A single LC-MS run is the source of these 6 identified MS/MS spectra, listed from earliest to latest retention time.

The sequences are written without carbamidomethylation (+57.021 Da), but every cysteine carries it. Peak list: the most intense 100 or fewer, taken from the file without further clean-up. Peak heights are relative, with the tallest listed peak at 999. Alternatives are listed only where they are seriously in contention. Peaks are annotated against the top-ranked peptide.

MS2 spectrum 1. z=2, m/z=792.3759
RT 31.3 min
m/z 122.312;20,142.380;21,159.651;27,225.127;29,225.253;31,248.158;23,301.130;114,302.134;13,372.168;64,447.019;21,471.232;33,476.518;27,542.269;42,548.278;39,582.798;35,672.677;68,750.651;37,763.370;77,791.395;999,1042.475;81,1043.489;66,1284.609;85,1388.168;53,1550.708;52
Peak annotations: 301.13 b2, 1042.48 y9, 372.17 b3, 542.27 b5, 471.23 b4, 248.16 y2, 302.13 b2 isotope
Putative peptide: YHAVAPQDQNPDTK
Probability correct: 90%

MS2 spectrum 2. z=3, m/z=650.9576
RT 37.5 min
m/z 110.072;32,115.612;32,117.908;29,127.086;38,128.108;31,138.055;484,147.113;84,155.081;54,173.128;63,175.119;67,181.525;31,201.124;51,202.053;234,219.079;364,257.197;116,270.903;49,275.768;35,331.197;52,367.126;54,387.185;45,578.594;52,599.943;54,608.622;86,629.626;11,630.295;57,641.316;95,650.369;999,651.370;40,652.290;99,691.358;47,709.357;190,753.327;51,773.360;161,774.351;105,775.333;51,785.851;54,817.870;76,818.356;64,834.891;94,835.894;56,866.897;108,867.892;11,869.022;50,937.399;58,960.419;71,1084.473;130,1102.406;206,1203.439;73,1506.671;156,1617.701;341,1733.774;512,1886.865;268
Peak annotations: 219.08 b2, 709.36 y7-CH4SO, 773.36 y7, 866.90 y15^2, 175.12 y1, 155.08 b2-CH4SO, 753.33 y13^2, 387.19 y7^2, 110.07 imm. H, 629.63 precursor-CH4SO^3
Putative peptide: AM[Oxidation]VQGSHYCKPAGPM[Oxidation]ER
Probability correct: 90%

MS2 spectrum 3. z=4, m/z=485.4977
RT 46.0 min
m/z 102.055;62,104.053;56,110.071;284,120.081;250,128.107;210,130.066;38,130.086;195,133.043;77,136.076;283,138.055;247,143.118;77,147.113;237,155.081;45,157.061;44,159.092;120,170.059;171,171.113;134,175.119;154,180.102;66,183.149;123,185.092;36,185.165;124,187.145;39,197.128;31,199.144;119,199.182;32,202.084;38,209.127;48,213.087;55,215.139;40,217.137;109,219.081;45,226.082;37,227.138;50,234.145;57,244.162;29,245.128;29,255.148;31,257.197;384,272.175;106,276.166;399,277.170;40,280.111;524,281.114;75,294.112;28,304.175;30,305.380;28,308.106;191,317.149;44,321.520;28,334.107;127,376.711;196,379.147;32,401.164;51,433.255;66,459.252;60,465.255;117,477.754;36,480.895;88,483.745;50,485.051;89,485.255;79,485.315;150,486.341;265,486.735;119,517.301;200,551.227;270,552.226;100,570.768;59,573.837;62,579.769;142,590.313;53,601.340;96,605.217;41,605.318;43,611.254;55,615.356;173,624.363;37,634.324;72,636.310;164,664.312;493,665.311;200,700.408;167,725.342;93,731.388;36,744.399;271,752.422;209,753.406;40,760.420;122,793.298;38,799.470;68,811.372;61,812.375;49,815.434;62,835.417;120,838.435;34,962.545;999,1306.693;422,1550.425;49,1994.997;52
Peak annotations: 962.55 y9, 110.07 imm. H, 147.11 y1, 752.42 y7, 517.30 y10^2, 376.71 y7^2, 130.09 y1-NH3, 615.36 y6, 334.11 b3, 433.26 y8^2, 573.84 y11^2, 459.25 y5, 234.15 y2, 104.05 imm. M, 219.08 b2, 155.08 b2-CH4SO, 605.22 b6, 793.30 b8, 624.36 y12^2, 321.52 y9^3
Putative peptide: AM[Oxidation]DPSSSTLAPLHRPGASK
Probability correct: 99%

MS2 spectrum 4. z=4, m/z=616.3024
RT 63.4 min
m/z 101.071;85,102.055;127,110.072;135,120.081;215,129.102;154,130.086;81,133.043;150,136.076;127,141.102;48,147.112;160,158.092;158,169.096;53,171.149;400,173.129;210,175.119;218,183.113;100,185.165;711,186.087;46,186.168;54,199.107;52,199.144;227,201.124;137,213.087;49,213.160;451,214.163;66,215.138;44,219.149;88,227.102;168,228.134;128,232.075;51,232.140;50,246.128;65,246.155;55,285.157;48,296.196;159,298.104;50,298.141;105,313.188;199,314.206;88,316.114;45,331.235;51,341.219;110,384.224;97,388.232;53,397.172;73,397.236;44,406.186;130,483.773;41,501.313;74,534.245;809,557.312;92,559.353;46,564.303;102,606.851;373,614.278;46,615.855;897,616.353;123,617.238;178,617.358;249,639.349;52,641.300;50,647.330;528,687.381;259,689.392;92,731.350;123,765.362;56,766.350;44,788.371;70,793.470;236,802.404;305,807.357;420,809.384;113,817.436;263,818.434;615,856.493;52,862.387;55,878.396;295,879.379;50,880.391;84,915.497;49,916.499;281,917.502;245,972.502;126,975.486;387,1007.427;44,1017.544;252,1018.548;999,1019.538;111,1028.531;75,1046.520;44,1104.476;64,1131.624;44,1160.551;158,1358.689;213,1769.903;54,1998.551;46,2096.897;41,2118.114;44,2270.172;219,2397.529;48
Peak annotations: 534.25 y4, 647.33 y5, 807.36 y6, 171.15 a2, 878.40 y7, 199.14 b2, 175.12 y1, 1358.69 b13, 313.19 b3, 158.09 y1-NH3, 133.04 imm. C(cam), 110.07 imm. H, 406.19 y3, 102.06 imm. E, 298.14 int. PEA, 384.22 b4, 101.07 imm. Q, 788.37 y21^3, 1104.48 y9, 246.16 y2, 285.16 int. VNA, 1007.43 y8
Putative peptide: VVNAPILHVNADDPEACIQCAR
Probability correct: 99%
Likely interfering peptide: VLTVEEEVALK/2 at m/z 615.35, with 147.11 y1, 213.16 b2, 314.21 b3, 331.24 y3, 916.50 y8, 1017.54 y9

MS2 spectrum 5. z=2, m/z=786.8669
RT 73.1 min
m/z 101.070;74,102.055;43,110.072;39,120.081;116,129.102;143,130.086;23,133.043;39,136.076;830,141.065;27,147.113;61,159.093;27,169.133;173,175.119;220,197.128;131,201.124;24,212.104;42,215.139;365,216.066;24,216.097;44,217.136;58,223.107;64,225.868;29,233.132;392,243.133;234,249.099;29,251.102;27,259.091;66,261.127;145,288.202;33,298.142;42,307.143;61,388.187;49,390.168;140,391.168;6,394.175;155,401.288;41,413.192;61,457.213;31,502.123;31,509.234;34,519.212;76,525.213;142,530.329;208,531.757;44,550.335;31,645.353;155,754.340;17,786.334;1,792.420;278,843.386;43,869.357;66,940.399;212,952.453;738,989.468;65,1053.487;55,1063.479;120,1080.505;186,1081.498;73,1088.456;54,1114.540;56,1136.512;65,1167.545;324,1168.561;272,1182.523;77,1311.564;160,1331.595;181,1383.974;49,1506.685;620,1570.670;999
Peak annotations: 136.08 imm. Y, 952.45 y7, 215.14 a2, 1167.55 y9, 792.42 y6, 243.13 b2, 175.12 y1, 530.33 y4, 1080.51 y8, 645.35 y5, 1063.48 y8-NH3, 120.08 imm. F, 101.07 imm. Q, 223.11 int. YS-CO, 388.19 b3-H2O, 216.10 int. SQ, 531.76 y8-H2O^2, 102.06 a1, 401.29 y3, 133.04 imm. C(cam), 288.20 y2, 251.10 int. YS
Putative peptide: ELYSQCFDEIIR
Probability correct: 90%
Likely interfering peptide: M[Oxidation]IEEIACAIMSCK/2 at m/z 786.35, with 147.11 y1, 261.13 b2, 307.14 y2, 390.17 b3, 394.18 y3, 519.21 b4, 525.21 y4, 940.40 y8, 1053.49 y9, 1182.52 y10, 1311.56 y11

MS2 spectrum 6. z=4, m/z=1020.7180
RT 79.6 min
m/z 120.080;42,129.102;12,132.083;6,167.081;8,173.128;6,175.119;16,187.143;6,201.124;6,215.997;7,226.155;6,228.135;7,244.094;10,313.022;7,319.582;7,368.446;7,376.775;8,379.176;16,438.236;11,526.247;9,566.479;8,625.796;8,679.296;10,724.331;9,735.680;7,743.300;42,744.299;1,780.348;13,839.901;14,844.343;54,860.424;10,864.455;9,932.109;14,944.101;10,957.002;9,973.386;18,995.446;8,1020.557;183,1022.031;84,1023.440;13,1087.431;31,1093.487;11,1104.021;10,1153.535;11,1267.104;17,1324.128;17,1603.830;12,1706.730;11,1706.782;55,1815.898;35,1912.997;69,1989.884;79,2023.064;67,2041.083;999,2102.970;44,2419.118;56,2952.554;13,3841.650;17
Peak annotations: 1989.88 b19, 2419.12 b23, 1706.78 b16, 844.34 y7, 2102.97 b20, 120.08 imm. F, 743.30 y6, 1087.43 y9, 973.39 y8, 379.18 y3, 175.12 y1, 780.35 y7-CH4SO, 679.30 y6-CH4SO, 864.46 b8, 526.25 y4, 995.45 b19^2, 744.30 y6 isotope
Putative peptide: DGVTLQHISPDGHEGYPGELTTNINFSLNETGCFGM[Oxidation]R
Probability correct: 90%

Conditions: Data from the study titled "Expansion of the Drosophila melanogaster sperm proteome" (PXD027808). The sample analysed here came from Drosophila melanogaster. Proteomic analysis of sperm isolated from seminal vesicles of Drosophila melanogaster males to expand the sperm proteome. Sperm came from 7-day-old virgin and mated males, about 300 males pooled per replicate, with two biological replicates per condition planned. Experimental condition: strain: w1118; material: sperm from seminal vesicles; time: 7 days old; medium: cornmeal medium. Proteins were proteolysed with trypsin. The experiment used Q Exactive as its mass spectrometer.